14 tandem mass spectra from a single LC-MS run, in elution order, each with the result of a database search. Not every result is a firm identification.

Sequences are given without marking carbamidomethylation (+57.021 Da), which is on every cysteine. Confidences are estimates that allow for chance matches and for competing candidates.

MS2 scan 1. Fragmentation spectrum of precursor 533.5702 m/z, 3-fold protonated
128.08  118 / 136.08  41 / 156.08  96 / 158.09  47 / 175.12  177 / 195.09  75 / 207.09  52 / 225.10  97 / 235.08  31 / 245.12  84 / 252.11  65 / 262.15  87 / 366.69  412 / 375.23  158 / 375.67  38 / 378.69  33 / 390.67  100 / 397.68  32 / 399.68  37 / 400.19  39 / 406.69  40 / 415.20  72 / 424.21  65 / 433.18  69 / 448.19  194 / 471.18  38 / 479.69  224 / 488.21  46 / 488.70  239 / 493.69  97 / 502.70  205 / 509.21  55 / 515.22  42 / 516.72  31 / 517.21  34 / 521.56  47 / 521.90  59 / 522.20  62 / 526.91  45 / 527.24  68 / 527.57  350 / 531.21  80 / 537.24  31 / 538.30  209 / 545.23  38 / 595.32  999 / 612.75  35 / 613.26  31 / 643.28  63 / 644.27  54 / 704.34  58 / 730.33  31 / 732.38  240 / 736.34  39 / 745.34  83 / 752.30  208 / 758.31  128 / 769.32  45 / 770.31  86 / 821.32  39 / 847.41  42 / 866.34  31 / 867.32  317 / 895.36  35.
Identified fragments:
mz,ion
175.12,y1
262.15,y2
375.23,y3
538.30,y4
595.32,y5
732.38,y6
366.69,y6²⁺
847.41,y7
424.21,y7²⁺
252.11,b2
509.21,b4
752.30,b6
867.32,b7
502.70,b8²⁺
531.21,b9²⁺
158.09,y1-NH3
245.12,y2-NH3
415.20,y7-H2O²⁺
537.24,y9-NH3²⁺
235.08,b2-NH3
493.69,b8-H2O²⁺
522.20,b9-H2O²⁺
527.57,precursor-H2O³⁺
195.09,HG internal
136.08,imm(Y)
Sequence: HNEQQDDHGYISR 75%; alternatively another sequence or form 25%
Precursor neutral mass: 1597.689 Da

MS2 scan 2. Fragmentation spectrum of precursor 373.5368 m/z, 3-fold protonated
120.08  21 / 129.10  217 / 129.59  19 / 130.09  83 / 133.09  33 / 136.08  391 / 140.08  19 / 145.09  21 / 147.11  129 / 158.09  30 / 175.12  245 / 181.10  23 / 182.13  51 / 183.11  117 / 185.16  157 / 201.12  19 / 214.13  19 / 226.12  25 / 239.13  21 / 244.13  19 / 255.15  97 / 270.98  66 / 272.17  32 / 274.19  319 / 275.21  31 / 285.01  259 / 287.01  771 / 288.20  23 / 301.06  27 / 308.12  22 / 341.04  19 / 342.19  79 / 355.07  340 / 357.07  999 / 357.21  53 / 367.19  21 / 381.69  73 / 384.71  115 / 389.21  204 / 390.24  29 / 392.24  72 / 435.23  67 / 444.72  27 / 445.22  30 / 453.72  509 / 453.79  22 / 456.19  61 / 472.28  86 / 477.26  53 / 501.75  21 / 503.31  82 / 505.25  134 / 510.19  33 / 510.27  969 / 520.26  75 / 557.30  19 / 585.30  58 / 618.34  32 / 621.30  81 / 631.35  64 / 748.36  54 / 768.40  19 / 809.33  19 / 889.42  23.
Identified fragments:
mz,ion
175.12,y1
272.17,y2
435.23,y3
621.30,y5
389.21,y6²⁺
453.72,y7²⁺
510.27,y8²⁺
158.09,y1-NH3
255.15,y2-NH3
889.42,y7-NH3
444.72,y7-H2O²⁺
445.22,y7-NH3²⁺
501.75,y8-NH3²⁺
185.16,a2
136.08,imm(Y)
Sequence: VLERGEYPR 99%
Share of listed intensity explained: 37%; Precursor neutral mass: 1117.589 Da; Cleavage: one end was not made by the enzyme

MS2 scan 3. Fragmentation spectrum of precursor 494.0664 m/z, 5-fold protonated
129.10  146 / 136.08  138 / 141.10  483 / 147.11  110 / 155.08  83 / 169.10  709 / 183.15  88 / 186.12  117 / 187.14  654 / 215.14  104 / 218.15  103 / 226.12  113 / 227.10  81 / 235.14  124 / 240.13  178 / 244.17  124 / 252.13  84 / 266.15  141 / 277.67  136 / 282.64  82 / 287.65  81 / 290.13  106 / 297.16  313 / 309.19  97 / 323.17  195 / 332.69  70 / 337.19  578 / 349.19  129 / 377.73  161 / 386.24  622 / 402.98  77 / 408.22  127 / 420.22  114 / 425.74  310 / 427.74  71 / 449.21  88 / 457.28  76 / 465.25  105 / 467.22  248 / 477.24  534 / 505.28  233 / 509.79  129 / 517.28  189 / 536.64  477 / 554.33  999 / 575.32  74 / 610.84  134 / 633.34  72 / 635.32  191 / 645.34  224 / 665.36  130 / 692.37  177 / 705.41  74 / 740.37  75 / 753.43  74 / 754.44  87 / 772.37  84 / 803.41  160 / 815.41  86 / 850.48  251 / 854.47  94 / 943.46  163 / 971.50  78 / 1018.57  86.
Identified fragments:
mz,ion
147.11,y1
218.15,y2
386.24,y4
457.28,y5
554.33,y6
277.67,y6²⁺
753.43,y8
850.48,y9
425.74,y9²⁺
1018.57,y11
509.79,y11²⁺
226.12,b3
323.17,b4
420.22,b5
477.24,b6
645.34,b8
943.46,b12
129.10,y1-H2O
665.36,y7-NH3
240.13,APA internal
252.13,GPP internal
266.15,PAP internal
297.16,PAQ internal
337.19,PAPA internal
349.19,GPPP internal
408.22,PAPAA internal
465.25,PAPAQ internal
467.22,PAPGSG internal
505.28,PAPAPA internal
517.28,PPPGPA internal
Sequence: AGPPPGPAPGSGPAPAPAPAPAQPAPAAK selected as M+1 99%
Share of listed intensity explained: 56%; Precursor neutral mass: 2465.296 Da (M+1 peak)

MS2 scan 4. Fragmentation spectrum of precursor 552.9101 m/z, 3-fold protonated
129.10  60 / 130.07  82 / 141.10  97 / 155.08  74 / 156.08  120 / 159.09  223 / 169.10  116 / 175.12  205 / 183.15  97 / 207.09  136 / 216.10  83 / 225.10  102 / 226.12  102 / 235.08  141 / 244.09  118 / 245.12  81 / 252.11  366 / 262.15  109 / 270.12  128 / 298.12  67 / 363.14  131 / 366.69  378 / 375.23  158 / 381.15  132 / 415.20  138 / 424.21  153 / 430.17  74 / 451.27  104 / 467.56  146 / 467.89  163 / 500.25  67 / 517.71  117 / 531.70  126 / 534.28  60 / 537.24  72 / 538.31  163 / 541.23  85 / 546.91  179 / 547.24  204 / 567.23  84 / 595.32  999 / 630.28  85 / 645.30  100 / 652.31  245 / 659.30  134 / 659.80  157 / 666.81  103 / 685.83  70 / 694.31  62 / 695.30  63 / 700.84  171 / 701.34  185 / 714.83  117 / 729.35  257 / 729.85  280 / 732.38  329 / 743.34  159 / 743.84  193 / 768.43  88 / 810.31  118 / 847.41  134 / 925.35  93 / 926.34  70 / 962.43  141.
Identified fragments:
mz,ion
175.12,y1
262.15,y2
375.23,y3
595.32,y5
732.38,y6
366.69,y6²⁺
847.41,y7
424.21,y7²⁺
962.43,y8
252.11,b2
381.15,b3
567.23,b4
810.31,b6
925.35,b7
531.70,b8²⁺
245.12,y2-NH3
415.20,y7-H2O²⁺
537.24,y9-NH3²⁺
630.28,y10-NH3²⁺
694.31,y11-H2O²⁺
235.08,b2-NH3
363.14,b3-H2O
546.91,precursor-H2O³⁺
547.24,precursor-NH3³⁺
216.10,NE-CO internal
244.09,NE internal
430.17,NEW internal
159.09,imm(W)
Sequence: HNEWQDDHGYISR 75%; alternatively another sequence or form 25%
Precursor neutral mass: 1655.708 Da

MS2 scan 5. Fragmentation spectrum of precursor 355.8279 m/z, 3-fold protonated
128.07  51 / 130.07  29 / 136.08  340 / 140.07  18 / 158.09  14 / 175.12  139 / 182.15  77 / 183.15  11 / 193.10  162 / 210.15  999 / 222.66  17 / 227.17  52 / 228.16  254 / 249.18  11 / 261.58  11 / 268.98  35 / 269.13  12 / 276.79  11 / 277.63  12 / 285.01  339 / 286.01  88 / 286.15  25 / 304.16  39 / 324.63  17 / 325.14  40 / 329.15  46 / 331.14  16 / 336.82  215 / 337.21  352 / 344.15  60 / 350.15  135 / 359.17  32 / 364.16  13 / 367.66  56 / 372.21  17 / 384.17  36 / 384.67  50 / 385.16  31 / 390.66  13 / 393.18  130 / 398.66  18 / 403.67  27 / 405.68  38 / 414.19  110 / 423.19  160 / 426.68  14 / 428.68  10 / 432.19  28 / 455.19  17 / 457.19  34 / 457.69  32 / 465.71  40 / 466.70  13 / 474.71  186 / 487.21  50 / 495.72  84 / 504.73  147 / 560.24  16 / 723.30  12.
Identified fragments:
mz,ion
175.12,y1
455.19,y3
277.63,y4²⁺
359.17,y5²⁺
423.19,y6²⁺
504.73,y7²⁺
336.82,y7³⁺
158.09,y1-NH3
414.19,y6-H2O²⁺
495.72,y7-H2O²⁺
193.10,a2
350.15,precursor-NH3³⁺
136.08,imm(Y)
Sequence: GYQYVLER with a calcium ion in place of two protons (+37.947 Da) (unlocalised) 90%
Precursor neutral mass: 1064.462 Da

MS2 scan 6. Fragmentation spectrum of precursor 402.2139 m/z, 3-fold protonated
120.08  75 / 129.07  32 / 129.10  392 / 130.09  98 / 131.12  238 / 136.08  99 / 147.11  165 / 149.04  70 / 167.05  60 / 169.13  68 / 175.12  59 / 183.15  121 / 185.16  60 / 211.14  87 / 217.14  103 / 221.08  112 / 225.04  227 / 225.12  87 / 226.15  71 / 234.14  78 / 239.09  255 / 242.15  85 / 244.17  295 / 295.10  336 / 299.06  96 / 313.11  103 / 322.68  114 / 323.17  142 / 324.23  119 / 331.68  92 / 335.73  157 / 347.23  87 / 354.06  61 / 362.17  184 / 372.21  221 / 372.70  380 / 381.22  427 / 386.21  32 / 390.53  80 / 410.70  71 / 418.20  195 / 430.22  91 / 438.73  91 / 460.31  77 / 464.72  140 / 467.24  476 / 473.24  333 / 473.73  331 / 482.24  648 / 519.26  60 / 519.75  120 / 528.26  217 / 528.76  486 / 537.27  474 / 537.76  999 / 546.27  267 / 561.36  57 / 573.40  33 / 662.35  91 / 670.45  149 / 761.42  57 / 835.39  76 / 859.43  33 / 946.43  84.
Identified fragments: none made
Sequence: no confident match
Precursor neutral mass: 1203.620 Da

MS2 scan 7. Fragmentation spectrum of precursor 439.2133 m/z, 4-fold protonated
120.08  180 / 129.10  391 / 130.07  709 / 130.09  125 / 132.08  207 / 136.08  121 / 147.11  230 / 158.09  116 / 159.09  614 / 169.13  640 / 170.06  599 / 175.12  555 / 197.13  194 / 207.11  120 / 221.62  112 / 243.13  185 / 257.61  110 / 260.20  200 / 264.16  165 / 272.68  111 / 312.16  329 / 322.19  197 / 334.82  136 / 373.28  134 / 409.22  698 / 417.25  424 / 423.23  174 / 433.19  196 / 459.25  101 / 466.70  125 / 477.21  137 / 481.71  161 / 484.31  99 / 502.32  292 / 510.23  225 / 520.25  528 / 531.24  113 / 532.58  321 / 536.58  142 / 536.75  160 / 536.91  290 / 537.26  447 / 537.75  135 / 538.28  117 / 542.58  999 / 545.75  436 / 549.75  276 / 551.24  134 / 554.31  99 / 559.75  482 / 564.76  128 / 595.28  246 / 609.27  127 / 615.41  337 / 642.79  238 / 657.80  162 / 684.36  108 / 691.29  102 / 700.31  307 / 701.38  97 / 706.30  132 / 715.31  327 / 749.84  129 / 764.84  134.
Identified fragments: none made
Sequence: unidentified
Precursor neutral mass: 1752.824 Da

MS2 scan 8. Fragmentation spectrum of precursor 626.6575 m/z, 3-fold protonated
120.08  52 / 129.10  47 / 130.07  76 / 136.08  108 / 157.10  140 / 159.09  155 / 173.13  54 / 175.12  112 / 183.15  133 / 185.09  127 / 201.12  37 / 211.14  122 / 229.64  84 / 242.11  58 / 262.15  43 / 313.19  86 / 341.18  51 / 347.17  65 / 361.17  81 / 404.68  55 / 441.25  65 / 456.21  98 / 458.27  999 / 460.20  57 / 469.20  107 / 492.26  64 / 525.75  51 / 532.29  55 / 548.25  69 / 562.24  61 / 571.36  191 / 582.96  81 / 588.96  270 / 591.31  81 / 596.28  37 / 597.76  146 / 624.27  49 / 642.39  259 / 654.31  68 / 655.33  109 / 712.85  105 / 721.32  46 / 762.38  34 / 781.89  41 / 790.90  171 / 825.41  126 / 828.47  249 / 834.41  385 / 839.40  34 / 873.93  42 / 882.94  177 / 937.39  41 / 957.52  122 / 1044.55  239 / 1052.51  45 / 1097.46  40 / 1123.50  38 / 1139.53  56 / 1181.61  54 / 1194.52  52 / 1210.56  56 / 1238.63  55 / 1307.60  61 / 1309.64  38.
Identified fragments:
mz,ion
175.12,y1
262.15,y2
458.27,y4
229.64,y4²⁺
571.36,y5
642.39,y6
828.47,y7
957.52,y8
1044.55,y9
1181.61,y10
591.31,y10²⁺
1238.63,y11
655.33,y12²⁺
712.85,y13²⁺
762.38,y14²⁺
790.90,y15²⁺
882.94,y17²⁺
588.96,y17³⁺
211.14,b2
834.41,b9
525.75,b11²⁺
1307.60,b13
654.31,b13²⁺
441.25,y4-NH3
313.19,y6-NH3²⁺
781.89,y15-H2O²⁺
825.41,y16-H2O²⁺
873.93,y17-H2O²⁺
183.15,a2
129.10,GV-CO internal
157.10,GV internal
185.09,PS internal
242.11,PSG internal
341.18,PSGV internal
456.21,PSGVD internal
159.09,imm(W)
Sequence: IPSGVDAGHSEWAIPVSR 75%; alternatively another sequence or form 25%
Precursor neutral mass: 1876.951 Da

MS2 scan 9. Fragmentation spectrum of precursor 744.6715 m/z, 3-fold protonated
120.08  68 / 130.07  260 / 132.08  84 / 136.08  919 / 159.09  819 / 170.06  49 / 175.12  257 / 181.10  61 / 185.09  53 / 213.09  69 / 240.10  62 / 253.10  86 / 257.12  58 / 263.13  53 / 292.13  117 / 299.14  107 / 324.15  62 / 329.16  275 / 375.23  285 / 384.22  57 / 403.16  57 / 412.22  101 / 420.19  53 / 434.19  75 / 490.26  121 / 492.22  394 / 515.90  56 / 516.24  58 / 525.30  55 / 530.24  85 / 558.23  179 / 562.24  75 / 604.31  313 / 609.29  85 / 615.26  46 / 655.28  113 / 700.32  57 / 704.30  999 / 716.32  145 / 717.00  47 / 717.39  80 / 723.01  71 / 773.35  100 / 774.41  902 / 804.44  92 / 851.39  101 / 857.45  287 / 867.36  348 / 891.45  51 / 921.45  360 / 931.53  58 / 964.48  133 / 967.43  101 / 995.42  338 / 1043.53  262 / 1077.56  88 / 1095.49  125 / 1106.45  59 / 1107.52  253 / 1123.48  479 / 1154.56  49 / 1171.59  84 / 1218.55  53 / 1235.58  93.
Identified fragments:
mz,ion
175.12,y1
375.23,y3
490.26,y4
604.31,y5
717.39,y6
774.41,y7
921.45,y8
1107.52,y9
1235.58,y10
329.16,b3
492.22,b4
704.30,b6
867.36,b7
434.19,b7²⁺
995.42,b8
1123.48,b9
562.24,b9²⁺
655.28,b10²⁺
857.45,y8-CH4SO
1043.53,y9-CH4SO
1171.59,y10-CH4SO
1218.55,y10-NH3
609.29,y10-H2O²⁺
1106.45,b9-NH3
967.43,a8
1095.49,a9
185.09,PD-CO internal
213.09,PD internal
257.12,QQ internal
292.13,YQ internal
420.19,YQQ internal
136.08,imm(Y)
159.09,imm(W)
Sequence: RGDYPDYQQWM[Oxidation]GLNDSIR selected as M+2 99%
Share of listed intensity explained: 78%; Precursor neutral mass: 2230.993 Da (M+2 peak)

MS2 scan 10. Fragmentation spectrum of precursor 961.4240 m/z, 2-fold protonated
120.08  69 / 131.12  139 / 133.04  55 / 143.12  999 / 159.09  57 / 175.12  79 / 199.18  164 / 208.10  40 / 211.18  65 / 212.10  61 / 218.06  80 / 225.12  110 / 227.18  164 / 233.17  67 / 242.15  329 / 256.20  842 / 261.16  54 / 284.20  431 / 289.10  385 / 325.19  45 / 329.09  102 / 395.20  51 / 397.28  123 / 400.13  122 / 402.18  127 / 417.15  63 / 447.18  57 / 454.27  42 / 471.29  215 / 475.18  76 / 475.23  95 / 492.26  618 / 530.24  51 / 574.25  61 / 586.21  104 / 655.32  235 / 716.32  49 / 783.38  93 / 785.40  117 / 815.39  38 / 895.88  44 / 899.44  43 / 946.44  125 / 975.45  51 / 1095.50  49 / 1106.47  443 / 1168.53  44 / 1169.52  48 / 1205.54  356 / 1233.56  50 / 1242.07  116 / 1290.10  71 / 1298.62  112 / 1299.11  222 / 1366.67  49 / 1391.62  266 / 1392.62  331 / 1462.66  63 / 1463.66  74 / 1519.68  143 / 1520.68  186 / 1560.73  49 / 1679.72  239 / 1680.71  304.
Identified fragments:
mz,ion
175.12,y1
395.20,y3
492.26,y4
655.32,y5
783.38,y6
946.44,y7
1106.47,y8
1205.54,y9
1391.62,y10
1462.66,y11
1519.68,y12
1679.72,y13
242.15,b2
402.18,b3
530.24,b5
716.32,b6
815.39,b7
475.23,y4-NH3
895.88,y14-NH3²⁺
225.12,b2-NH3
289.10,CGA internal
417.15,QCGA internal
475.18,CGAW internal
133.04,imm(C(cam))
159.09,imm(W)
1392.62,y10 iso1
1463.66,y11 iso1
1520.68,y12 iso1
1680.71,y13 iso1
Sequence: IQCGAWVCYQYPGYR selected as M+1 90%
Share of listed intensity explained: 50%; Precursor neutral mass: 1920.833 Da (M+1 peak)

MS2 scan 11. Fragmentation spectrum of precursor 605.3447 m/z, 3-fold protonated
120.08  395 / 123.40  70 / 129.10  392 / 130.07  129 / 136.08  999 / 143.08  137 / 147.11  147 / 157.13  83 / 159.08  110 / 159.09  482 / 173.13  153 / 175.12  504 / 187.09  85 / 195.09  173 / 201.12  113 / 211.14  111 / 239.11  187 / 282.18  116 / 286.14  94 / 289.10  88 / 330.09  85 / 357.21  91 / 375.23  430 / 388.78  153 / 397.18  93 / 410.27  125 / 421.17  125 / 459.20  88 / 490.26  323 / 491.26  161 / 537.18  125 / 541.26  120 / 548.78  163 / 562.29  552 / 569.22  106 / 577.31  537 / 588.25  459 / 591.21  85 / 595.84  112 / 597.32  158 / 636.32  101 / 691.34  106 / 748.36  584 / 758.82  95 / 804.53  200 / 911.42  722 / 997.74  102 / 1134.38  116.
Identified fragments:
mz,ion
175.12,y1
491.26,y4
562.29,y5
691.34,y6
748.36,y7
911.42,y8
282.18,b3
410.27,b4
804.53,b8
421.17,YGEA internal
136.08,imm(Y)
Sequence: PALKPLALVYGEATSQR 99%
Share of listed intensity explained: 39%; Precursor neutral mass: 1813.012 Da; Cleavage: one end was not made by the enzyme

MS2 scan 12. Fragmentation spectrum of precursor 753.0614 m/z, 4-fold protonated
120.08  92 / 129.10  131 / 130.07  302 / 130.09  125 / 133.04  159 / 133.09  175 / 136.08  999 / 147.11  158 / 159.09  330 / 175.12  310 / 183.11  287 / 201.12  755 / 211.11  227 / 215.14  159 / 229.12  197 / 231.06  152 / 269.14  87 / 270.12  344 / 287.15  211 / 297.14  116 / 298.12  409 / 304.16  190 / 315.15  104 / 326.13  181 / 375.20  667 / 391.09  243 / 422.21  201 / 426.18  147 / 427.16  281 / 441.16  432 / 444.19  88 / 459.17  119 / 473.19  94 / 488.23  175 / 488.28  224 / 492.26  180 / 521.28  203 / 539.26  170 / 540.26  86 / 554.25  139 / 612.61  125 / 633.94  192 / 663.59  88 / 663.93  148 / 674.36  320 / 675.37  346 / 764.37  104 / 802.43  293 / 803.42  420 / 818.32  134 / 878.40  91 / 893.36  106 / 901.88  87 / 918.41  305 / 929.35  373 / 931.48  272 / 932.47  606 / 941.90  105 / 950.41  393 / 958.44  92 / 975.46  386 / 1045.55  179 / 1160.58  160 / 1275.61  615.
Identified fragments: none made
Sequence: unidentified
Precursor neutral mass: 3008.216 Da

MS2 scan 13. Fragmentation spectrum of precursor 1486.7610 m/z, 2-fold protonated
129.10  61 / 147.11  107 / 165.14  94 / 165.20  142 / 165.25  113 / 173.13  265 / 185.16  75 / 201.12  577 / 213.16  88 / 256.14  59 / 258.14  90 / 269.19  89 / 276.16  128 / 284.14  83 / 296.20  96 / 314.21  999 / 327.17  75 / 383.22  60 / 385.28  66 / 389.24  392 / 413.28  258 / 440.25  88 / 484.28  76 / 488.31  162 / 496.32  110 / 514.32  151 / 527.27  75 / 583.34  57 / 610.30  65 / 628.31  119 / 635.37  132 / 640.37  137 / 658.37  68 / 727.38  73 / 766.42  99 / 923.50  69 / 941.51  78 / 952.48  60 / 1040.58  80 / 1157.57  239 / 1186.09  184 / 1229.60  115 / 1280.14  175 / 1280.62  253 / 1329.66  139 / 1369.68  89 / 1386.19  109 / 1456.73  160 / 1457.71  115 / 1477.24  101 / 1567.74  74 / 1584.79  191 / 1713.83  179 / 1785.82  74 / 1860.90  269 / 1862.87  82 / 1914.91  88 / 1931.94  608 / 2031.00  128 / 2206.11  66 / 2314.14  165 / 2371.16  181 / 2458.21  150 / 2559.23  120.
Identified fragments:
mz,ion
147.11,y1
276.16,y2
389.24,y3
488.31,y4
635.37,y5
766.42,y6
952.48,y8
1369.68,y11
1456.73,y12
1584.79,y13
1713.83,y14
1860.90,y15
1931.94,y16
2031.00,y17
2314.14,y19
1157.57,y19²⁺
2371.16,y20
1186.09,y20²⁺
2458.21,y21
1229.60,y21²⁺
2559.23,y22
1280.14,y22²⁺
1329.66,y23²⁺
1386.19,y24²⁺
201.12,b2
314.21,b3
413.28,b4
514.32,b5
658.37,b7
941.51,b9
1040.58,b10
2206.11,b20
129.10,y1-H2O
258.14,y2-H2O
1567.74,y13-NH3
1914.91,y16-NH3
296.20,b3-H2O
496.32,b5-H2O
583.34,b6-H2O
640.37,b7-H2O
923.50,b9-H2O
173.13,a2
385.28,a4
1477.24,precursor-H2O²⁺
185.16,IV-CO internal
213.16,IV internal
256.14,PW-CO internal
284.14,PW internal
Sequence: SIIVTSGPWVAFEQSNFRGEMFVLEK selected as M+1 99%
Share of listed intensity explained: 84%; Precursor neutral mass: 2971.507 Da (M+1 peak)

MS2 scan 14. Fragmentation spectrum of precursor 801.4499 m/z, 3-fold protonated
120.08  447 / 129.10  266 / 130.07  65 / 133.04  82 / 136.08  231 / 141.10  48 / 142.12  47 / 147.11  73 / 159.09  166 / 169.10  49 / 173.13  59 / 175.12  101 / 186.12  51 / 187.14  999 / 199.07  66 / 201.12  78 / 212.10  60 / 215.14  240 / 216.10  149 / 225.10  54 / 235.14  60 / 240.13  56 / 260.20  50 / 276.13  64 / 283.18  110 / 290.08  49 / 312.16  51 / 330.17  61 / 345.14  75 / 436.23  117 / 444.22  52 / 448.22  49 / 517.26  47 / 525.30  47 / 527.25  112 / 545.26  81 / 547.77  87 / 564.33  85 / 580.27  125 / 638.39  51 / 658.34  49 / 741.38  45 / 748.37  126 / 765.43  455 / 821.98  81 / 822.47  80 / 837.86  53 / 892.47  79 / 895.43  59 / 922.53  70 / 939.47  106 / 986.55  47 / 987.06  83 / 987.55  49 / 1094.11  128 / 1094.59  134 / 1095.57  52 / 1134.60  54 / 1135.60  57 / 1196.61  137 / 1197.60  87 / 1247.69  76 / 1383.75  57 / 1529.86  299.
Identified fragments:
mz,ion
147.11,y1
260.20,y2
187.14,y3²⁺
892.47,y7
1134.60,y9
1247.69,y10
1529.86,y13
765.43,y13²⁺
821.98,y14²⁺
986.55,y17²⁺
1094.11,y19²⁺
215.14,b2
129.10,y1-H2O
987.55,y8-H2O
741.38,b7-H2O
173.13,IS-CO internal
186.12,GK internal
201.12,IS internal
216.10,SQ internal
283.18,PGK internal
312.16,ESL-H2O internal
330.17,ESL internal
345.14,SQE internal
525.30,PGKLE internal
638.39,PGKLEI internal
120.08,imm(F)
1135.60,y9 iso1
Sequence: TISQESLIPGKLEINFEELLK selected as M+1 99%
Share of listed intensity explained: 58%; Precursor neutral mass: 2401.328 Da (M+1 peak)

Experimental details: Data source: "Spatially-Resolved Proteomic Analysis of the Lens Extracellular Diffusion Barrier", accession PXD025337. Organism(s): Bos taurus. The study characterises proteins that may form the extracellular diffusion barrier in the bovine lens. Three regions of the lens cortex, defined by dye penetration, were isolated by laser capture microdissection. Soluble and insoluble protein fractions from each region were compared by quantitative proteomics. Recorded for this sample: material: lens cortex (laser capture microdissected). Cleaved with trypsin. Fragmentation: HCD; instrument: Q Exactive Plus.